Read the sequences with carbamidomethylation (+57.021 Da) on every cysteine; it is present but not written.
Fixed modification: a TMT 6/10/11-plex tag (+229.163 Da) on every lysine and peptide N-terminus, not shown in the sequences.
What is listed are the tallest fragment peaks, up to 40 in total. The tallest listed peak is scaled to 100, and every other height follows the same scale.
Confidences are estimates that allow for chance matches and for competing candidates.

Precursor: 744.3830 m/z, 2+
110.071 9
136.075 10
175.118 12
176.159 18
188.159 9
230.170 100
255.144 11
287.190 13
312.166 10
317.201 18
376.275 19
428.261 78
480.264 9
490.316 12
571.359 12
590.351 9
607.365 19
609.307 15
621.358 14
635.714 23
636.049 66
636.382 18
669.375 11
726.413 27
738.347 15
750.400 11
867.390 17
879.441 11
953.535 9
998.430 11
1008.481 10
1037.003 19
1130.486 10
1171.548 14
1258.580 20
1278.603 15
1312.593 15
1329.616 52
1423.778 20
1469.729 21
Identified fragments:
376.275	y1 +K
490.316	y2 +N
621.358	y3 +M
750.400	y4 +E
879.441	y5 +E
1008.481	y6 +E
1171.548	y7 +Y
317.201	b1 +S
480.264	b2 +Y
609.307	b3 +E
738.347	b4 +E
867.390	b5 +E
998.430	b6 +M
136.075	immonium Y
230.170	tag ion
Matches:
- SYEEEMNK (strong)
Modifications: only the fixed ones; Chemical formula: C58[13C]8H104N12[15N]2O22S; Theoretical neutral mass: 1486.7379 Da; Precursor mass error: +9.1 ppm; Matched intensity: 35%; Source protein: 5MP1/2-like HEAT domain-containing protein (NEMVEDRAFT_v1g43480, A7T1M1); Species: Nematostella vectensis

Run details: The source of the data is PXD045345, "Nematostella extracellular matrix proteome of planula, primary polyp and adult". Sample organism: Nematostella vectensis. Recorded for this sample: material: decellularized mesoglea (extracellular matrix). Digestion of the proteins employed trypsin. Acquired on Q Exactive.